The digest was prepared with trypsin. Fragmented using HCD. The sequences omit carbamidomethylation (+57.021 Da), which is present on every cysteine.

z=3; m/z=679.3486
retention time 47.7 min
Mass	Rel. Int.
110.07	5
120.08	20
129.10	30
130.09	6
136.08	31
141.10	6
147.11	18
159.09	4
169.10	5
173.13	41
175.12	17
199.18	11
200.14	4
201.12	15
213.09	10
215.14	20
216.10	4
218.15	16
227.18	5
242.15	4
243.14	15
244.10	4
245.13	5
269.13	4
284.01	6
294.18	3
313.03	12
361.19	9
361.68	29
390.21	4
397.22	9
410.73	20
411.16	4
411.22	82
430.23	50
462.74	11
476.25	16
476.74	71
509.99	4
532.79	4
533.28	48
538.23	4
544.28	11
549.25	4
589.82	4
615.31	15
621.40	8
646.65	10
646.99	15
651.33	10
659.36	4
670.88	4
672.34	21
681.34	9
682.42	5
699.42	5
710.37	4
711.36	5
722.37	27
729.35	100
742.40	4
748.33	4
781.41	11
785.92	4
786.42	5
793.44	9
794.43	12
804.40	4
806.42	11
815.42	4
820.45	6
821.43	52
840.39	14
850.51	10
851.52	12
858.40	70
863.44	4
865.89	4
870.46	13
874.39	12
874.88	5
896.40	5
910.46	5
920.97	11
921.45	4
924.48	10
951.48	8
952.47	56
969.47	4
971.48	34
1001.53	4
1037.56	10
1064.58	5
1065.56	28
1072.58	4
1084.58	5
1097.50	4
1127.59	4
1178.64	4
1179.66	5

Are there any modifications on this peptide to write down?
Yes. Modification(s): deamidation on N1.

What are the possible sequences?
- N(deam)RHEIAVMLLEGGANPDAK [99%]

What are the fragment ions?
110.07: imm. H | 129.10: y1-H2O | 130.09: y1-NH3 | 147.11: y1 | 199.18: internal LL-CO | 200.14: y2-H2O | 201.12: y2-NH3 | 213.09: internal PD | 215.14: internal EI-CO | 218.15: y2 | 227.18: internal LL | 243.14: internal EI | 244.10: internal EGG | 245.13: internal ML | 361.68: b6 2+ | 411.22: b7 2+ | 430.23: y4 | 476.74: b8 2+ | 533.28: b9 2+ | 538.23: b4 | 544.28: y5 | 589.82: b10 2+ | 615.31: y6 | 651.33: b5 | 672.34: y7 | 711.36: b13 2+ | 722.37: b6 | 729.35: y8 | 793.44: a7 | 804.40: b7-NH3 | 821.43: b7 | 840.39: y9-H2O | 858.40: y9 | 924.48: a8 | 952.47: b8 | 971.48: y10 | 1037.56: a9 | 1065.56: b9 | 1084.58: y11 | 1178.64: b10

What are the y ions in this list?
y1, y2, y4, y5, y6, y7, y8, y9, y10 and y11.

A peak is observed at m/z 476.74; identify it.
m/z: 476.74 | Ion: b8 2+ | Description: the first 8 residues (NRHEIAVM), charge 2+